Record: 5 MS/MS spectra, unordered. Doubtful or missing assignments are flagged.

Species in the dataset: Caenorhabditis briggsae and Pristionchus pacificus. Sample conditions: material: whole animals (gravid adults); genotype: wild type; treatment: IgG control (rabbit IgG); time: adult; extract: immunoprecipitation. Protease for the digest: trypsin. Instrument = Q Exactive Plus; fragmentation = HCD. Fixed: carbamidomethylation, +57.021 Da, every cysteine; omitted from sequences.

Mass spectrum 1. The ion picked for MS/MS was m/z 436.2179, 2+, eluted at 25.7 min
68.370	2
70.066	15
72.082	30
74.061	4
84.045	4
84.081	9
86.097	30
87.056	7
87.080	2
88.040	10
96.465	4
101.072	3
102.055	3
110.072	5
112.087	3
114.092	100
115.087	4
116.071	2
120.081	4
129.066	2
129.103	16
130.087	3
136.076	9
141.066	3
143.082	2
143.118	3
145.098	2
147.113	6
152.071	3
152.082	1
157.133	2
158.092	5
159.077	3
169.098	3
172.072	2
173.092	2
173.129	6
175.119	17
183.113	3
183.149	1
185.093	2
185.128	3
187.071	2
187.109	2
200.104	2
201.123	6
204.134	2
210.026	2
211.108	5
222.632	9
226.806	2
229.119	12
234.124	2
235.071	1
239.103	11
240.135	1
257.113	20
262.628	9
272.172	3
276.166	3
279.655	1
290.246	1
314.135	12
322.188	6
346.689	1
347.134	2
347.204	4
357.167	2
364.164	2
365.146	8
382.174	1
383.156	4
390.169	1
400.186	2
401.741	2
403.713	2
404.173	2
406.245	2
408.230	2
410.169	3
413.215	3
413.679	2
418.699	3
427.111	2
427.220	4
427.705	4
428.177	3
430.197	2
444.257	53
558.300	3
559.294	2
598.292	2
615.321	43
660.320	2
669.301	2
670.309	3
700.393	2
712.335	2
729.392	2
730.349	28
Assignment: (+42.01)-VDGNPATR (likely)
Peak labels: 70.066 [imm P]; 72.082 [imm V]; 74.061 [imm T]; 87.056 [imm N]; 88.040 [imm D]; 112.087 [imm R-NH3]; 114.092 [a1]; 145.098 [AT-CO internal]; 158.092 [y1-NH3]; 169.098 [PA internal]; 172.072 [GN internal]; 173.092 [AT internal]; 175.119 [y1]; 222.632 [y4++]; 229.119 [a2]; 239.103 [b2-H2O]; 257.113 [b2]; 276.166 [y2]; 279.655 [y5++]; 314.135 [b3]; 347.204 [y3]; 357.167 [y7-NH3++]; 400.186 [a4]; 410.169 [b4-H2O]; 427.705 [precursor-NH3++]; 428.177 [b4]; 444.257 [y4]; 558.300 [y5]; 598.292 [y6-NH3]; 615.321 [y6]; 712.335 [y7-H2O]; 730.349 [y7]

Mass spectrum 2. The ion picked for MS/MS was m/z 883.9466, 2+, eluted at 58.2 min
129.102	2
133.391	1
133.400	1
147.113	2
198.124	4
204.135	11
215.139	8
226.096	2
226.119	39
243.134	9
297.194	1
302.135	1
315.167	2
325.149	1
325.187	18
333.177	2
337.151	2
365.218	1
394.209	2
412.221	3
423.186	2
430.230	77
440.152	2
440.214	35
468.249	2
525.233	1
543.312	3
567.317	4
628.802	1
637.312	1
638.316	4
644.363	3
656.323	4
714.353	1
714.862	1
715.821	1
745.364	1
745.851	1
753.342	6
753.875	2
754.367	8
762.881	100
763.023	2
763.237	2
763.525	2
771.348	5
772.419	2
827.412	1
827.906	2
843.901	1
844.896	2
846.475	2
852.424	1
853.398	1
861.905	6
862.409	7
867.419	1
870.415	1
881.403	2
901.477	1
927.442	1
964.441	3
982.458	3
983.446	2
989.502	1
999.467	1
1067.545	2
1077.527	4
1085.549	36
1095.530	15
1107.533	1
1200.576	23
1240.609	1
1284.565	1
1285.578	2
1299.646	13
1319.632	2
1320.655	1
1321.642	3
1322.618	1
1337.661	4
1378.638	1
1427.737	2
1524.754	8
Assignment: IEPQVDPSEQTIPEGK (near certain)
Molecular formula: C76H123N19O29
Taxon: Pristionchus pacificus
Peak labels: 129.102 [y1-H2O]; 147.113 [y1]; 198.124 [PQ-CO internal]; 204.135 [y2]; 215.139 [a2]; 226.119 [PQ internal]; 243.134 [b2]; 315.167 [y3-H2O]; 325.187 [PQV internal]; 333.177 [y3]; 412.221 [y4-H2O]; 430.230 [y4]; 440.214 [PQVD internal]; 468.249 [b4]; 543.312 [y5]; 567.317 [b5]; 644.363 [y6]; 656.323 [PSEQTI internal]; 714.353 [y13++]; 753.875 [y14-H2O++]; 754.367 [y14-NH3++]; 762.881 [y14++]; 772.419 [y7]; 1067.545 [y10-H2O]; 1085.549 [y10]; 1200.576 [y11]; 1299.646 [y12]; 1337.661 [b12]; 1524.754 [y14]

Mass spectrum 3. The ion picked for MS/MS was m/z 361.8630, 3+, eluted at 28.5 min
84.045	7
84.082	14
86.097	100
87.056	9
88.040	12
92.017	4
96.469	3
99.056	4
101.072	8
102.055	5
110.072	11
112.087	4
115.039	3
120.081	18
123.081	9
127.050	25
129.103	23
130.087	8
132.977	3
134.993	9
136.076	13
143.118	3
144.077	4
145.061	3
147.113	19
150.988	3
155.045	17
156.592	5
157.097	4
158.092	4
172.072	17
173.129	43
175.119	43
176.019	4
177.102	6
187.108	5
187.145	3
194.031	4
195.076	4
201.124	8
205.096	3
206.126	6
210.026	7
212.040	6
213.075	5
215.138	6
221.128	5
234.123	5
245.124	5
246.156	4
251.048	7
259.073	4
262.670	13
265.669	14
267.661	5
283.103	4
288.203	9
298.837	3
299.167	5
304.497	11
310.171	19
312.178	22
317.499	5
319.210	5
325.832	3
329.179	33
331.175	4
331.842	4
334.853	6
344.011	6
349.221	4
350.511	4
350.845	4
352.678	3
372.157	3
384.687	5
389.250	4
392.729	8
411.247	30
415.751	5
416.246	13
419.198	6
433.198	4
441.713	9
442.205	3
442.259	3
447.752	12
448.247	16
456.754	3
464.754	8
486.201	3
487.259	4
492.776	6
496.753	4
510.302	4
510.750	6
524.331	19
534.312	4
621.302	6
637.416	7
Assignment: GNQM(+15.99)ILVHR (near certain)
Molecular formula: C45H78N16O13S
Taxon: Pristionchus pacificus
Peak labels: 84.045 [imm Q-NH3]; 86.097 [imm L/I]; 87.056 [imm N]; 101.072 [imm Q]; 110.072 [imm H]; 112.087 [imm R-NH3]; 144.077 [a2]; 155.045 [b2-NH3]; 156.592 [y2++]; 158.092 [y1-NH3]; 172.072 [b2]; 175.119 [y1]; 206.126 [y3++]; 262.670 [y4++]; 283.103 [b3-NH3]; 312.178 [y2]; 319.210 [y5++]; 392.729 [y6++]; 411.247 [y3]; 448.247 [y7-NH3++]; 456.754 [y7++]; 524.331 [y4]; 637.416 [y5]

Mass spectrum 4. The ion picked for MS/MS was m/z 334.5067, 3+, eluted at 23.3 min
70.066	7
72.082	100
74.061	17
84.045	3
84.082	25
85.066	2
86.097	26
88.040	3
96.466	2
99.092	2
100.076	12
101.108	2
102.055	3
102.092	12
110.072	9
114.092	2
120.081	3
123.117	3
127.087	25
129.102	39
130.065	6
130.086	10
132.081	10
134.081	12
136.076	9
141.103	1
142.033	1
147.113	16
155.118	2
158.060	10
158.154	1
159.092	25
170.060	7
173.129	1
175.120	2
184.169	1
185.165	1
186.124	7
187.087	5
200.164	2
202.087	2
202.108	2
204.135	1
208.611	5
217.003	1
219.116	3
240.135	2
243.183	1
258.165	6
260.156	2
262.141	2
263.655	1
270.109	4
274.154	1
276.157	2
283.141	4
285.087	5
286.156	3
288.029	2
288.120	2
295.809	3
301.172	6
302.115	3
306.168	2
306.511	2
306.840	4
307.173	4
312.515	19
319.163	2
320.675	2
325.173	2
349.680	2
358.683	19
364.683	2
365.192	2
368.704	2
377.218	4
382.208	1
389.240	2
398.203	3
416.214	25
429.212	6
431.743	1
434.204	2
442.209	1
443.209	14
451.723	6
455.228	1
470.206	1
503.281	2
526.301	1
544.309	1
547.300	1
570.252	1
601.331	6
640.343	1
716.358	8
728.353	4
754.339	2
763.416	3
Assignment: VWN(+0.98)GKPGDK (near certain)
Molecular formula: C45H68N12O14
Taxon: Pristionchus pacificus
Peak labels: 70.066 [imm P]; 72.082 [imm V]; 74.061 [y1++]; 84.082 [imm K-NH3]; 88.040 [imm D]; 101.108 [imm K]; 129.102 [y1-H2O]; 130.086 [y1-NH3]; 147.113 [y1]; 159.092 [imm W]; 186.124 [GK internal]; 208.611 [y4++]; 262.141 [y2]; 263.655 [y5-H2O++]; 270.109 [PGD internal]; 286.156 [b2]; 301.172 [y6++]; 302.115 [WN(+0.98) internal]; 319.163 [y3]; 349.680 [y7-H2O++]; 358.683 [y7++]; 398.203 [y4-H2O]; 416.214 [y4]; 443.209 [y8-NH3++]; 451.723 [y8++]; 526.301 [y5-H2O]; 544.309 [y5]; 601.331 [y6]; 716.358 [y7]

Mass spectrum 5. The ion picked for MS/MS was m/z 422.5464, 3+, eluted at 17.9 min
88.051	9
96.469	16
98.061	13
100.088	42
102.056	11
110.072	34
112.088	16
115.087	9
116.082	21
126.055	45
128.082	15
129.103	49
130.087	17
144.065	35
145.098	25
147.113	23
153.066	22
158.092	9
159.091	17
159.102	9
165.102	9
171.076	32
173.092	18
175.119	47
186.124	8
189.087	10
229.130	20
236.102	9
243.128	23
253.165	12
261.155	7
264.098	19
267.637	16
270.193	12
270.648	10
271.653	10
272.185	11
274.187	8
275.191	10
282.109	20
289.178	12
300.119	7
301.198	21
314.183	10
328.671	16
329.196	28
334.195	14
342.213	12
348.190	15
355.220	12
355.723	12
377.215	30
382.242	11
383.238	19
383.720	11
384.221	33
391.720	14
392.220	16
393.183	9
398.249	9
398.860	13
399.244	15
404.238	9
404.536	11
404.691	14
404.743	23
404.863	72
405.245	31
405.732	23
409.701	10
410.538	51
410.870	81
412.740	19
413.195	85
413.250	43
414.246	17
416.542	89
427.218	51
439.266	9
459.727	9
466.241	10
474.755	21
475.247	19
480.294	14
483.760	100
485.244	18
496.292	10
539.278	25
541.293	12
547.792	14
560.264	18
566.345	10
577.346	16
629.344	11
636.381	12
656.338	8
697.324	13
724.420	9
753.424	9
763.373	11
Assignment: (+42.01)-EQIRPDHSNK (very likely)
Molecular formula: C52H84N18O19
Taxon: Pristionchus pacificus
Peak labels: 102.056 [imm E]; 110.072 [imm H]; 112.088 [imm R-NH3]; 129.103 [y1-H2O]; 130.087 [y1-NH3]; 144.065 [a1]; 147.113 [y1]; 243.128 [y4++]; 261.155 [y2]; 282.109 [b2-H2O]; 300.119 [b2]; 348.190 [y3]; 398.249 [QIR internal]; 416.542 [precursor-H2O+++]; 427.218 [y7++]; 459.727 [b7++]; 474.755 [y8-H2O++]; 475.247 [y8-NH3++]; 483.760 [y8++]; 485.244 [y4]; 539.278 [y9-NH3++]; 547.792 [y9++]; 560.264 [b9++]; 697.324 [y6]; 763.373 [b6-H2O]